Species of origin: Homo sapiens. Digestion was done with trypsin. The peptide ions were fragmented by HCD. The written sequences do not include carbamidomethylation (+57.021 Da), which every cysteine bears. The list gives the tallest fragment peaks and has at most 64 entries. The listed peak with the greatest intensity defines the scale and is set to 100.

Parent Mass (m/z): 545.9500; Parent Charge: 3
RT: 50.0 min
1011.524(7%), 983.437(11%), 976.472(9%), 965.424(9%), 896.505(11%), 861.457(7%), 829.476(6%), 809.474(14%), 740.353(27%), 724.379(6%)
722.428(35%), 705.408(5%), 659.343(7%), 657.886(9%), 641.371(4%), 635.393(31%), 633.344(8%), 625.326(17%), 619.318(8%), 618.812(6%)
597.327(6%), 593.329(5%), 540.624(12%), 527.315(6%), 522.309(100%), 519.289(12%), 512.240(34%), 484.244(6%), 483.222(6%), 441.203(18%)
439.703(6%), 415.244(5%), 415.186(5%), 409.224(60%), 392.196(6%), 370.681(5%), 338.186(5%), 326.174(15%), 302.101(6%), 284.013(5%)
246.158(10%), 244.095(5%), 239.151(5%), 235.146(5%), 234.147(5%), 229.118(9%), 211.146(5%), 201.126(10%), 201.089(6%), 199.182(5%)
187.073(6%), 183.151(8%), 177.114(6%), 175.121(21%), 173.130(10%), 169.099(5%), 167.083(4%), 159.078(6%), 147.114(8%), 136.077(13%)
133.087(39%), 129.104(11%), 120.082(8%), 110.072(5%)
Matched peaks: 175.121: y1 | 246.158: y2 | 409.224: y3 | 522.309: y4 | 635.393: y5 | 722.428: y6 | 1011.524: y9 | 211.146: b2 | 326.174: b3 | 441.203: b4 | 512.240: b5 | 625.326: b6 | 740.353: b7 | 392.196: y3-NH3 | 983.437: b10-H2O | 183.151: a2 | 484.244: a5 | 597.327: a6 | 159.078: internal DA-CO | 173.130: internal SI-CO | 187.073: internal DA | 201.126: internal SI | 302.101: internal DDA | 415.186: internal LDDA | 136.077: imm Y
Proposed peptide: PLDDALDSSSILYAR
Probability correct: 99%
Modifications: none
Monoisotopic mass: 1634.8152 Da
Precursor error: +7.9 ppm
Explained intensity: 61%
Observed mass: 1634.828 Da
Residues the ladder does not order: P1-L2